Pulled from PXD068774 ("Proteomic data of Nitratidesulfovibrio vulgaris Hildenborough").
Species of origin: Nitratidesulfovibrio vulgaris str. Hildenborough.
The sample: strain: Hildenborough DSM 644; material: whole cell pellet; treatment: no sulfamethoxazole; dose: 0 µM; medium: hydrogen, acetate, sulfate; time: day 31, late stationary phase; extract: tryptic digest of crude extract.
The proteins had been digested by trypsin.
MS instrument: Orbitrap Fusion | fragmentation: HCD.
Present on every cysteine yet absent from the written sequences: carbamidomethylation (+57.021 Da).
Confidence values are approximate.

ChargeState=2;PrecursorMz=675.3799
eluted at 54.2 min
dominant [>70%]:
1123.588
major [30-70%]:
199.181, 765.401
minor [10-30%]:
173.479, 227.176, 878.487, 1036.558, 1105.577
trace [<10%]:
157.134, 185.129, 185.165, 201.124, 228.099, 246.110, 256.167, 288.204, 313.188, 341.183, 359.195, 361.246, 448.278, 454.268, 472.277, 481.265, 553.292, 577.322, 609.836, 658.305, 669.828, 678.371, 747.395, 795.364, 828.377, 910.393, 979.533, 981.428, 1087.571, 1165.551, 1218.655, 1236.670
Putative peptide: ILSGTISTESTLK
Conf.: high
Modifications: none; Precursor error: +0.2 ppm; Matched intensity: 82%; Cleavages seen: 10 of 12; Protein match: Elongation factor G (DVU_0881, Q72DP8); Position in protein: 320-332; Protein's organism: Nitratidesulfovibrio vulgaris; Neutral mass: 1348.745 Da; Residues whose order the peaks leave open: T11-K13
Interpreted peaks: [(199.18, "a2"), (201.12, "int LS"), (227.18, "b2"), (228.10, "int SGT-H2O"), (246.11, "int SGT"), (359.20, "int LSGT"), (361.25, "y3"), (448.28, "y4"), (454.27, "b5-H2O"), (472.28, "b5"), (481.27, "y9-H2O(2+)"), (553.29, "y11-H2O(2+)"), (577.32, "y5"), (609.84, "y12-H2O(2+)"), (678.37, "y6"), (747.40, "y7-H2O"), (765.40, "y7"), (878.49, "y8"), (979.53, "y9"), (1036.56, "y10"), (1105.58, "y11-H2O"), (1123.59, "y11"), (1218.66, "y12-H2O"), (1236.67, "y12")]